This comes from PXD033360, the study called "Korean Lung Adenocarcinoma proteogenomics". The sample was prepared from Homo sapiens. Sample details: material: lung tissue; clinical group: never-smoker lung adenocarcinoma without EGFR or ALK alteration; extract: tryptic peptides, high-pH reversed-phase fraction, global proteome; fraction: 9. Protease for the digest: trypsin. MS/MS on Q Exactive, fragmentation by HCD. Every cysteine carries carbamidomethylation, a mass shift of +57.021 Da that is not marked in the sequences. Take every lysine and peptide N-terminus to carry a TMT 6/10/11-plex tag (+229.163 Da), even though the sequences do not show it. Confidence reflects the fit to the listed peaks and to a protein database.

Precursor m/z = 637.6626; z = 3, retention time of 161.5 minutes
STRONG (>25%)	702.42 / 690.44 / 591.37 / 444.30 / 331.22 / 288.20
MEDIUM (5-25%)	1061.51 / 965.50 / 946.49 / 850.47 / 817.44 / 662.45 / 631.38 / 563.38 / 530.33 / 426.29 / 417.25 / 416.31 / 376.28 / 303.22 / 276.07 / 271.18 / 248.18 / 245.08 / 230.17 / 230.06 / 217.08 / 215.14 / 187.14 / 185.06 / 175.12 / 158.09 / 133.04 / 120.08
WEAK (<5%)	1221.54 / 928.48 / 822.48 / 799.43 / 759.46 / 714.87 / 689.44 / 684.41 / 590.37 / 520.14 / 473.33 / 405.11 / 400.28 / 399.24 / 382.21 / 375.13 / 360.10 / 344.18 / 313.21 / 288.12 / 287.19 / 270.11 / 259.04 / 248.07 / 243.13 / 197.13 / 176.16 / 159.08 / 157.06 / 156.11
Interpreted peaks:
  120.08 imm F
  133.04 imm C(cam)
  158.09 y_1-NH3
  175.12 y_1
  187.14 internal TL-CO
  197.13 internal TL-H2O
  215.14 internal TL
  217.08 internal DE-CO
  230.17 whole tag
  243.13 internal LE
  245.08 internal DE
  248.07 internal CD-CO
  270.11 internal DAT-H2O
  271.18 y_2-NH3
  276.07 internal CD
  288.12 internal DAT
  288.20 y_2
  303.22 a_1
  331.22 b_1
  344.18 internal TLE
  360.10 internal DED
  375.13 internal VCD
  399.24 y_3-H2O
  405.11 internal CDE
  416.31 a_2
  417.25 y_3
  426.29 b_2-H2O
  444.30 b_2
  520.14 internal CDED
  530.33 y_4
  563.38 a_3
  591.37 b_3
  631.38 y_5
  662.45 a_4
  684.41 y_6-H2O
  690.44 b_4
  702.42 y_6
  799.43 y_7-H2O
  817.44 y_7
  822.48 a_5
  850.47 b_5
  928.48 y_8-H2O
  946.49 y_8
  965.50 b_6
  1061.51 y_9
  1221.54 y_10
Peptide call: TIFVCDEDATLELR - 99%
Modified residues: only the fixed ones | Formula: C80[13C]4H136N19[15N]O28S | Matched intensity: 90% | Cleavages seen: 13 of 13 | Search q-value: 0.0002 | Observed mass: 1909.966 Da